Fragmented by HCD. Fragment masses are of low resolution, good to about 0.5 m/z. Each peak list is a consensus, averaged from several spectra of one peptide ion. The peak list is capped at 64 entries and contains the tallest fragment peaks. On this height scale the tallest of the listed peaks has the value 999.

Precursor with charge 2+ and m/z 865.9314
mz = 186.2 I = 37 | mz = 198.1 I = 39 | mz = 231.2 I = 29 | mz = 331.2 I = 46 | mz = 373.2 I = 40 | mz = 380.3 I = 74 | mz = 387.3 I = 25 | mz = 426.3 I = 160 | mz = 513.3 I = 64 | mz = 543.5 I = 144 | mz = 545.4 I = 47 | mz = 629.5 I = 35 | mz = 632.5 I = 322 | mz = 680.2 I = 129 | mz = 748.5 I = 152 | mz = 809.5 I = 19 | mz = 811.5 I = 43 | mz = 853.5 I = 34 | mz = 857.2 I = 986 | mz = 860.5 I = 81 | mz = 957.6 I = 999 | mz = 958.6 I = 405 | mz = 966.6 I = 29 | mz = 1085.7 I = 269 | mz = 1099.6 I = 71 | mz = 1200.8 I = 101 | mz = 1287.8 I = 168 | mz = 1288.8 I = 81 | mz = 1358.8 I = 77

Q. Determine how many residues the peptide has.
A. It has 17 residues.

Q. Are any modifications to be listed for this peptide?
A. No modification to report.

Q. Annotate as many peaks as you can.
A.
m/z 545.4: y5+
m/z 632.5: y6+
m/z 860.5: y8+
m/z 957.6: y9+
m/z 1085.7: y10+
m/z 543.5: y10++
m/z 1200.8: y11+
m/z 1287.8: y12+
m/z 1358.8: y13+
m/z 680.2: y13++
m/z 373.2: b4+
m/z 1099.6: b11+
m/z 629.5: b13++
m/z 426.3: b5-H2O+
m/z 513.3: b6-H2O+
m/z 853.5: b9-H2O+
m/z 966.6: b10-H2O+
m/z 857.2: prec-H2O++
m/z 958.6: y9+ isotope
m/z 1288.8: y12+ isotope

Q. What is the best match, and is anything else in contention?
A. EGGEASDKPIDSAVLSR
P(correct): 99%

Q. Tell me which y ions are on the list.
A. y5, y6, y8, y9, y10, y11, y12 and y13.

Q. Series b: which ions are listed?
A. b4, b11 and b13.